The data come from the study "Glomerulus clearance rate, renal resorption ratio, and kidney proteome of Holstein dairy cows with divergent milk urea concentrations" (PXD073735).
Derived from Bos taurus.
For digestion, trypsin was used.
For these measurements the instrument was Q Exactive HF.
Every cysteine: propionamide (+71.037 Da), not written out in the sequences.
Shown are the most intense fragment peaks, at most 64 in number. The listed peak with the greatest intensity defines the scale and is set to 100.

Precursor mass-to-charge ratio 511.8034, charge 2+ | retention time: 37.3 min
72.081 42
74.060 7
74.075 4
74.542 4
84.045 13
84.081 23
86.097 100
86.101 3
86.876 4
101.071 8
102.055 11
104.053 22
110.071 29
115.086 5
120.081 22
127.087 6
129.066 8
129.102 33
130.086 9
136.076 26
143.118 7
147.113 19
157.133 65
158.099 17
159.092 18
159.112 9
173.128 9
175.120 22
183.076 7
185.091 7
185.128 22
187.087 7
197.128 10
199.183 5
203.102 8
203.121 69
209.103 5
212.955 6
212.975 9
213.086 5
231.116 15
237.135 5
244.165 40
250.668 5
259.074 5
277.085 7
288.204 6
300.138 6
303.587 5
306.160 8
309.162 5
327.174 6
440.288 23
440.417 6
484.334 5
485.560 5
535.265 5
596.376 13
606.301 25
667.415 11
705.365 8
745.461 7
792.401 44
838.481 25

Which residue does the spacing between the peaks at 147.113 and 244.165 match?
Peak-to-peak difference 97.052; matches proline (P), residue mass 97.053.

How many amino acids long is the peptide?
Peptide length = 11 residues.

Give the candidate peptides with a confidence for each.
ALGNAGVPVPK
Conf.: firm

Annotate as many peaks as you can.
- 72.081: imm. V
- 84.081: imm. K-17
- 86.097: imm. L/I
- 129.102: y1-18
- 130.086: y1-17
- 147.113: y1
- 157.133: a2
- 185.128: b2
- 244.165: y2
- 440.288: y4
- 596.376: y6
- 667.415: y7
- 838.481: y9

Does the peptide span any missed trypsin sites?
The peptide contains none.

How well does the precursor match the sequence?
The theoretical m/z is 511.8033, which gives an error of +0.2 ppm.

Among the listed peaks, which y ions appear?
y1, y2, y4, y6, y7 and y9.